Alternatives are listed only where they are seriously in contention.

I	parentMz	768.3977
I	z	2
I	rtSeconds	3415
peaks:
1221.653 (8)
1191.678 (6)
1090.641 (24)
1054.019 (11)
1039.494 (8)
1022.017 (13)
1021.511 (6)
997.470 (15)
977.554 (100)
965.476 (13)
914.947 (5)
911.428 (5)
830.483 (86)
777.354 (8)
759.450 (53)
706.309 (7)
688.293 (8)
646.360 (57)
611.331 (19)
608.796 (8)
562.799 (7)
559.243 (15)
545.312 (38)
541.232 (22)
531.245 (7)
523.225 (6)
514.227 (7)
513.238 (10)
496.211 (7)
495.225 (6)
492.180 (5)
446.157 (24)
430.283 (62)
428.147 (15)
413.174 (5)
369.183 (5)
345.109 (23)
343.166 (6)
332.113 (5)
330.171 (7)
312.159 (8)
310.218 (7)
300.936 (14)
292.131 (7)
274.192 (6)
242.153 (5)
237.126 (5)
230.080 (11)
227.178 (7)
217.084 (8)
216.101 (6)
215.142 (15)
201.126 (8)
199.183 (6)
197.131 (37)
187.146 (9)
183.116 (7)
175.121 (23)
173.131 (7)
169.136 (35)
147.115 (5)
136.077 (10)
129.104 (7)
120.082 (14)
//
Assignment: GGDDTLFALTN(+0.98)GVVR (0.99)
Molecular formula: C66H106N18O24 | Calculated mass: 1534.7627 Da | Backbone bonds with an ion: 11 of 14 | Measured neutral mass: 1534.781 Da
Peak labels: y9 977.554; y8 830.483; y4 430.283; y6 646.360; y7 759.450; y5 545.312; internal TL-H2O 197.131; b5 446.157; y10 1090.641; b4 345.109; y1 175.121; b6-H2O 541.232; b5-H2O 428.147; b6 559.243; internal TL 215.142; imm(F) 120.082; b3 230.080; internal TL-CO 187.146; internal DTL-H2O 312.159; internal DT 217.084; b8 777.354; a6 531.245; b7 706.309; internal DTL 330.171; y2 274.192; y11 1191.678; internal DDT 332.113

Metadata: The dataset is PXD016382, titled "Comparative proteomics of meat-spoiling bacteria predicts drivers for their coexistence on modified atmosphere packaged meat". Digestion protease: trypsin. Fragmentation was carried out by HCD, with Q Exactive HF-X as the instrument.